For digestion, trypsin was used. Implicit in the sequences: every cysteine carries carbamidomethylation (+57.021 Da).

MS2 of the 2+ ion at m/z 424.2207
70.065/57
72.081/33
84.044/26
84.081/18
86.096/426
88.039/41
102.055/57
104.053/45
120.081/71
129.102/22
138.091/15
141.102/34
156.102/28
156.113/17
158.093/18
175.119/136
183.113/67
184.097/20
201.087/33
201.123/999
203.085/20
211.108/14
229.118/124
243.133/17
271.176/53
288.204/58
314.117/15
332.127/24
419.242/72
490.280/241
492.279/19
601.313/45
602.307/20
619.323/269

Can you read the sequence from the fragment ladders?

The 2+ precursor ion, m/z 424.2207, has neutral mass 846.427 Da.

y series | from C-terminus | start H2O + H+ (19.018):
y1 175.119: +156.101 = R
y2 288.204: +113.085 = L/I
y3 419.242: +131.038 = M
y4 490.280: +71.038 = A
y5 619.323: +129.043 = E
Delta mass, final y ion to intact peptide (MH+): 228.11 = possibly D + L/I, or E + V, or M + P (order not shown)

Together the steps give {228.11}EAMLR, with each open stretch written as its mass. L stands for leucine or isoleucine, which have the same mass.

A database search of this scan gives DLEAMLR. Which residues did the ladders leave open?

DL accounts for the 228.11 gap (calc. 228.111).
Whole peptide: calculated 846.427 Da, measured 846.427.

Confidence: 0.99
Interpreted peaks:
a_2 201.123
imm L/I 86.096
y_5 619.323
y_4 490.280
y_1 175.119
b_2 229.118
y_3 419.242
y_2 288.204
imm E 102.055
y_2-NH3 271.176
y_5-H2O 601.313
imm M 104.053
a_1 88.039
internal-EA 201.087
imm E-H2O 84.044
internal-EAM 332.127
internal-AM 203.085
y_1-NH3 158.093
internal-LE 243.133
internal-EAM-H2O 314.117
b_2-H2O 211.108